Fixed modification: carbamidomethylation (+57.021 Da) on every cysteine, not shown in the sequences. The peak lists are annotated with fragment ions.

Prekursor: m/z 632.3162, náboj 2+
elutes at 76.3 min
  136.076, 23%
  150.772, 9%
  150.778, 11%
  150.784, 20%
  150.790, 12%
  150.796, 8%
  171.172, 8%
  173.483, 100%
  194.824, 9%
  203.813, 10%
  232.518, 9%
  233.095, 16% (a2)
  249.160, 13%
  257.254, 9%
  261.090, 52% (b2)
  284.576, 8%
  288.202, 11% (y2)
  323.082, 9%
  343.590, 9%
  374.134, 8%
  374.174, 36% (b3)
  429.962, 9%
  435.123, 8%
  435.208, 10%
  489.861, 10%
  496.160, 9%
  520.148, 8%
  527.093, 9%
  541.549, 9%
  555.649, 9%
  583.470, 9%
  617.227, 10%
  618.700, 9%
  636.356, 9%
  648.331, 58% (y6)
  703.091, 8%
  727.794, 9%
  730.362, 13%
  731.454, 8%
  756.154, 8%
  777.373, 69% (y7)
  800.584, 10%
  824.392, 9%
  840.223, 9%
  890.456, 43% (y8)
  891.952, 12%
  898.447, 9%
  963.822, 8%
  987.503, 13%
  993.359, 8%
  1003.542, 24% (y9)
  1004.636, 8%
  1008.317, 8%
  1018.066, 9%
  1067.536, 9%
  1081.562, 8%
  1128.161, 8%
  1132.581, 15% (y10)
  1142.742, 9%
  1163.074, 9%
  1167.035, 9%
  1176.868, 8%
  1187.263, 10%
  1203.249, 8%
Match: MELLEGSSELR - 99%
Theoretical neutral mass: 1262.6177 Da; Precursor mass error: +0.2 ppm; Explained intensity: 34%; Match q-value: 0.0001; Source protein: C2 domain-containing protein (CHLRE_12g498950v5, A8JGI8); Position in protein: 73-83; Species: Chlamydomonas reinhardtii; Measured neutral mass: 1262.618 Da; Residues the ladder does not order: G6-E9, L10-R11

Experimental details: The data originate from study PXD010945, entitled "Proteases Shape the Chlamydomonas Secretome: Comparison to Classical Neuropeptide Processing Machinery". Derived from Chlamydomonas reinhardtii. The sample: material: soluble secretome of mating gametes; extract: SDS-PAGE gel slice, tryptic digest. Protease used: trypsin. Recorded with HCD fragmentation (instrument: Orbitrap Fusion).